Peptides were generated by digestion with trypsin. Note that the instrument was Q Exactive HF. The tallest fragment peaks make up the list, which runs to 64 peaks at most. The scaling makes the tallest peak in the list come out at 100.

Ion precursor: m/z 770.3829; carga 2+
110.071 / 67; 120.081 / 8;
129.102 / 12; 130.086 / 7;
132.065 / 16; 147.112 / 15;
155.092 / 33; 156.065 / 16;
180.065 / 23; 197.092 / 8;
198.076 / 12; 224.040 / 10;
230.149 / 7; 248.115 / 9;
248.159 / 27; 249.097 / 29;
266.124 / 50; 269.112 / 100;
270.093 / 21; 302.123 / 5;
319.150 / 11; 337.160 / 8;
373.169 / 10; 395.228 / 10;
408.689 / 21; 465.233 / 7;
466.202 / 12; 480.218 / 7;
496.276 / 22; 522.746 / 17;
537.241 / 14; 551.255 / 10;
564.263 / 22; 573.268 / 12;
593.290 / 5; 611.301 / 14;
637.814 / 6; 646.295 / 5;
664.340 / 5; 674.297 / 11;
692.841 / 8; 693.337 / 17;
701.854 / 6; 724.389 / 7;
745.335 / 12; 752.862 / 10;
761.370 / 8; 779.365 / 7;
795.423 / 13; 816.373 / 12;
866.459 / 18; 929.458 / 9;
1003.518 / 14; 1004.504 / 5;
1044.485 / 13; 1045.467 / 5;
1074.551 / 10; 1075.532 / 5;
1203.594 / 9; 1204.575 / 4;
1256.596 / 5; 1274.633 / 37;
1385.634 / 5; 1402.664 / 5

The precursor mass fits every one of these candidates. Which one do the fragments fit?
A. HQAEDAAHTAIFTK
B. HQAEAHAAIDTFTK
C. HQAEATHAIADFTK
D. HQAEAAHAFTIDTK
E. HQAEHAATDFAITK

The answer is HQAEAHAAIDTFTK, option B. Matches (b and y ions) = 12 for A, 28 for B, 14 for C, 18 for D and 15 for E.

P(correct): 99%
Ion assignments:
mz,ion
110.071,imm. H
266.124,b2
1274.633,y12
249.097,b2-17
248.159,y2
564.263,b11-18^2
496.276,y4
408.689,b8^2
866.459,y8
693.337,y13-17^2
522.746,b10^2
147.112,y1
1003.518,y9
611.301,y5
537.241,b5
795.423,y7
1044.485,b10
816.373,b8
745.335,b7
466.202,b4
129.102,y1-18
573.268,b11^2
674.297,b6
319.150,b3-18
1074.551,y10
373.169,b7^2
395.228,y3
1203.594,y11
248.115,b2-18
929.458,b9
120.081,imm. F
761.370,precursor-18^2
337.160,b3
692.841,y13-18^2
230.149,y2-18
465.233,b9^2
130.086,y1-17
724.389,y6
701.854,y13^2
637.814,y12^2
593.290,y5-18